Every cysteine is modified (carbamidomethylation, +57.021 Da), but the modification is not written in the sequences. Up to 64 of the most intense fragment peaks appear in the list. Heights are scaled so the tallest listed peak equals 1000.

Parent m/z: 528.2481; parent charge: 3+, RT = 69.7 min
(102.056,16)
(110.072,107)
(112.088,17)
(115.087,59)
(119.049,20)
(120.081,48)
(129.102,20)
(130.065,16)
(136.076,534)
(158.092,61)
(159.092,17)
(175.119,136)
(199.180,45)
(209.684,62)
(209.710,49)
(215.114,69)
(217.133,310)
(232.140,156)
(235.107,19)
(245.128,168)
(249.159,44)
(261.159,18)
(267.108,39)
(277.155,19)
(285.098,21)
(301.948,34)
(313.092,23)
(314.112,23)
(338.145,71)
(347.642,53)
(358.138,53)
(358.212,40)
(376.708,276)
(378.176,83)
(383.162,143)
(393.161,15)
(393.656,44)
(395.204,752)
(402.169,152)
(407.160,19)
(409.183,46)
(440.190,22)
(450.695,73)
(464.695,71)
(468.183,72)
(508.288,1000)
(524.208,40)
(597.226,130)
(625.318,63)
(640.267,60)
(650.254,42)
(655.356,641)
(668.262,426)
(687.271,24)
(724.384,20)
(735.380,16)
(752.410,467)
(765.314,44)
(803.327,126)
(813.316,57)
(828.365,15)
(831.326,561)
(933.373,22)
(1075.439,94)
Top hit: GSDAHEAYPFLYGR
Confidence: 99%
Theoretical neutral mass: 1581.7212 Da
Error: +0.8 ppm
Bond coverage: 9 of 13
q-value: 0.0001
Protein: Uncharacterized protein (AN1_LOCUS1855, A0A654EBN1)
Observed mass: 1581.722 Da
Peak assignments: y1 175.119, y2 232.140, y3 395.204, y4 508.288, y5 655.356, y6 752.410, y6^2+ 376.708, b5 468.183, b6 597.226, b7 668.262, b8 831.326, b9^2+ 464.695, b10 1075.439, y1-NH3 158.092, y2-NH3 215.114, y3-NH3 378.176, y6-NH3 735.380, b7-H2O 650.254, b8-H2O 813.316, b8-H2O^2+ 407.160, a5 440.190, a7 640.267, a8 803.327, int(PF-CO) 217.133, int(AY) 235.107, int(PF) 245.128, int(LY-CO) 249.159, int(FL) 261.159, int(HE) 267.108, int(LY) 277.155, int(AHE) 338.145, int(PFL) 358.212, int(AHEA) 409.183, immonium E 102.056, immonium H 110.072, immonium R-NH3 112.088, immonium F 120.081, immonium Y 136.076

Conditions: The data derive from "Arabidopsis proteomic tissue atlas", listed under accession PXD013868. Species of origin: Arabidopsis thaliana. Digestion of the proteins employed trypsin. Fragment spectra were generated by HCD and measured on Q Exactive HF.